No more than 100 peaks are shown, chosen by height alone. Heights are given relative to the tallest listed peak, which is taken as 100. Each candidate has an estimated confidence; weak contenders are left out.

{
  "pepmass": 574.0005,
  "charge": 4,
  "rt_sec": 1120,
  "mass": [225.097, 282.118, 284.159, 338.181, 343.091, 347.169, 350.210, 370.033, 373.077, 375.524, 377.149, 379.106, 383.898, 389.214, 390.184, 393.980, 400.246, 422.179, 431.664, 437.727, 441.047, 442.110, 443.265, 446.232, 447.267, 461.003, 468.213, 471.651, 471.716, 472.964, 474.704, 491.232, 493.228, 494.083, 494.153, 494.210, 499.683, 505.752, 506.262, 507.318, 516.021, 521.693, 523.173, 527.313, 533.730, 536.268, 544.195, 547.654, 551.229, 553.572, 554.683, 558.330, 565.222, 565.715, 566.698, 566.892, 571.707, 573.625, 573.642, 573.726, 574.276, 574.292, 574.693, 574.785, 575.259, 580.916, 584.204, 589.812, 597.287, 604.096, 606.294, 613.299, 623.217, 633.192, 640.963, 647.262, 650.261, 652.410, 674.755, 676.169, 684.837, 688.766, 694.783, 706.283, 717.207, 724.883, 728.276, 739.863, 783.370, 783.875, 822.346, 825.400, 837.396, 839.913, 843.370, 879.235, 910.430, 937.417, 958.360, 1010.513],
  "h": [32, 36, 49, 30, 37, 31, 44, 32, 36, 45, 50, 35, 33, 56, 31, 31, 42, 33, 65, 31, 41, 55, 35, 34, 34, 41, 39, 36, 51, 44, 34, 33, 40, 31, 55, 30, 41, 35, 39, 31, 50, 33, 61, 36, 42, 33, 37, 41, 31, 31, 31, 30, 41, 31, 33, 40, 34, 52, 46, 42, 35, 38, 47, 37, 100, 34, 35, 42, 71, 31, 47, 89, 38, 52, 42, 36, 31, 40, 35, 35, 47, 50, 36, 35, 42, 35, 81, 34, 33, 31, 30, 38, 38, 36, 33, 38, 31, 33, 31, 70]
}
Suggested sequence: D(-h2o)GC(cam)YHLETSTHHFLSHVDR (35%)
Observed mass: 2291.973 Da
What each peak is: y3 389.214; y8^2+ 505.752; y5 613.299; b6 728.276; y13^2+ 783.370; y13^2+ isotope 783.875; y14^2+ 839.913; b8 958.360; y8 1010.513

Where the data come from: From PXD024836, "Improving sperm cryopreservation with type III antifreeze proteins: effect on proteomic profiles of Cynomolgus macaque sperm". Recorded for this sample: organism: Macaca fascicularis; material: sperm. The sample was digested using trypsin. Data acquired on timsTOF Pro.